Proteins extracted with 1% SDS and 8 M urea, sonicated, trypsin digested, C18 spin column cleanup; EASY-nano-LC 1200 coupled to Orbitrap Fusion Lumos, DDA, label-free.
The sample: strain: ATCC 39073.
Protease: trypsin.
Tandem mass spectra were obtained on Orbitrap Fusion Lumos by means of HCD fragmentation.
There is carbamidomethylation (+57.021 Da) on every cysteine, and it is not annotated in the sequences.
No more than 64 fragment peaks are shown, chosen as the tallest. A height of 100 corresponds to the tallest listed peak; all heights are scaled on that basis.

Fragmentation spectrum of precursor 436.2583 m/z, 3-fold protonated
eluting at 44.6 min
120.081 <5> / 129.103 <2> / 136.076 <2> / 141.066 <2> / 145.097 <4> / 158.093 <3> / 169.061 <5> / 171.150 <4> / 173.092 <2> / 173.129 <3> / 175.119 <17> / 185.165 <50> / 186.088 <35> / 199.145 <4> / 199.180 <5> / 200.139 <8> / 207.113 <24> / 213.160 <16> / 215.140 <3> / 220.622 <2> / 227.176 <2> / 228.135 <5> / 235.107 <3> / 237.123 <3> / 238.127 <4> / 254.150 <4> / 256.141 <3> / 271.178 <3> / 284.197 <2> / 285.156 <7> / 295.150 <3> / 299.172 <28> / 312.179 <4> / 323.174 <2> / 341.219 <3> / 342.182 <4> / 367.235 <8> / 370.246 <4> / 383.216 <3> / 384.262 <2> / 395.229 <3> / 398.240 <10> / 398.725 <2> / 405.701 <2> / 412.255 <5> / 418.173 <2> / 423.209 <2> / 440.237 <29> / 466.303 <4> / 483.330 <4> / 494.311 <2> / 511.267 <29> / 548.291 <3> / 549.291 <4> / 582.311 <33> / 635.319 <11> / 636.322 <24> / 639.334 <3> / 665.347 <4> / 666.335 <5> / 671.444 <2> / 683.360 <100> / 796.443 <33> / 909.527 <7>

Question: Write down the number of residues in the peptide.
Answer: Number of residues: 13.

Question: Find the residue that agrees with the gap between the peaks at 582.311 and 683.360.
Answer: gap=101.049; residue=threonine (T); residue mass=101.048

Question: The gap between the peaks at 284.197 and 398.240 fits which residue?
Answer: Measured gap 114.043 versus residue mass 114.043: a match to asparagine (N).

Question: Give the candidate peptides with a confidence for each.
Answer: {"LVANLITAAGAHR": "99%"}

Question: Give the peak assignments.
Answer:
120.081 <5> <?> / 129.103 <2> <?> / 136.076 <2> <?> / 141.066 <2> <?> / 145.097 <4> <int(TA-CO)> / 158.093 <3> <y1-NH3> / 169.061 <5> <?> / 171.150 <4> <?> / 173.092 <2> <int(TA)> / 173.129 <3> <?> / 175.119 <17> <y1> / 185.165 <50> <a2> / 186.088 <35> <int(AN)> / 199.145 <4> <?> / 199.180 <5> <int(LI-CO)> / 200.139 <8> <int(NL-CO)> / 207.113 <24> <?> / 213.160 <16> <b2> / 215.140 <3> <int(IT)> / 220.622 <2> <y4++> / 227.176 <2> <int(LI)> / 228.135 <5> <int(NL)> / 235.107 <3> <?> / 237.123 <3> <?> / 238.127 <4> <?> / 254.150 <4> <?> / 256.141 <3> <y5++> / 271.178 <3> <?> / 284.197 <2> <b3> / 285.156 <7> <int(VAN)> / 295.150 <3> <y2-NH3> / 299.172 <28> <int(ANL)> / 312.179 <4> <y2> / 323.174 <2> <?> / 341.219 <3> <int(NLI)> / 342.182 <4> <y7++> / 367.235 <8> <?> / 370.246 <4> <a4> / 383.216 <3> <y3> / 384.262 <2> <?> / 395.229 <3> <?> / 398.240 <10> <b4> / 398.725 <2> <y8++> / 405.701 <2> <?> / 412.255 <5> <int(ANLI)> / 418.173 <2> <?> / 423.209 <2> <y4-NH3> / 440.237 <29> <y4> / 466.303 <4> <?> / 483.330 <4> <?> / 494.311 <2> <?> / 511.267 <29> <?> / 548.291 <3> <?> / 549.291 <4> <?> / 582.311 <33> <y6> / 635.319 <11> <?> / 636.322 <24> <?> / 639.334 <3> <?> / 665.347 <4> <y7-H2O> / 666.335 <5> <y7-NH3> / 671.444 <2> <?> / 683.360 <100> <y7> / 796.443 <33> <y8> / 909.527 <7> <y9>

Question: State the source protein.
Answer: Ribose-phosphate pyrophosphokinase (prs, Q2RMC4), residues 122 to 134 (other genes whose proteins hold it: 1).

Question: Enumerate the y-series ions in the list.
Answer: y1, y2, y3, y4, y5, y6, y7, y8 and y9.